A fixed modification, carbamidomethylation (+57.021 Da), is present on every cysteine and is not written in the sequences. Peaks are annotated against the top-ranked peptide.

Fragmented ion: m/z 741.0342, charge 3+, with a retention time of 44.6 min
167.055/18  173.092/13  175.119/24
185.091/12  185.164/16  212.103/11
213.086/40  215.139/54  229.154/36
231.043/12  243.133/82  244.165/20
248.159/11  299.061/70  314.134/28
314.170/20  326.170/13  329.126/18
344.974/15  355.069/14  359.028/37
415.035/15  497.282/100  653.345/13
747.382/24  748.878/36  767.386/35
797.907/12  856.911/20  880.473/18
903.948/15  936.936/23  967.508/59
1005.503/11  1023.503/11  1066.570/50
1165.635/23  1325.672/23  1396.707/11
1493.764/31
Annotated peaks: 175.119 (y1), 653.345 (y6), 767.386 (y7), 880.473 (y8), 967.508 (y9), 1066.570 (y10), 1165.635 (y11), 1325.672 (y12), 1396.707 (y13), 1493.764 (y14), 747.382 (y14²⁺), 797.907 (y15²⁺), 903.948 (y17²⁺), 243.133 (b2), 314.170 (b3), 215.139 (a2), 173.092 (internal-AT), 185.091 (internal-PD-CO), 213.086 (internal-PD), 314.134 (internal-TPD), 329.126 (internal-PAC)
Best candidate: LEATPDTPACVVSLNGNHAVR [high]
Modified residues: only the fixed ones; Molecular formula: C93H153N29O32S; Calculated mass: 2220.0957 Da; Precursor error: -6.7 ppm; Share of listed intensity explained: 55%; Protein: ATP-dependent 6-phosphofructokinase, platelet type (PFKP, Q01813); Location: 334-354; Taxon: Homo sapiens; Measured neutral mass: 2220.081 Da; Residues the ladder does not order: L1-E2, P5-D6, G16-V20

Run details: Organism(s): Homo sapiens. Sample details: clinical group: rheumatoid arthritis; material: CD56+ NK cells; method: LC-MS/MS Q Exactive. How were the ions fragmented? By HCD.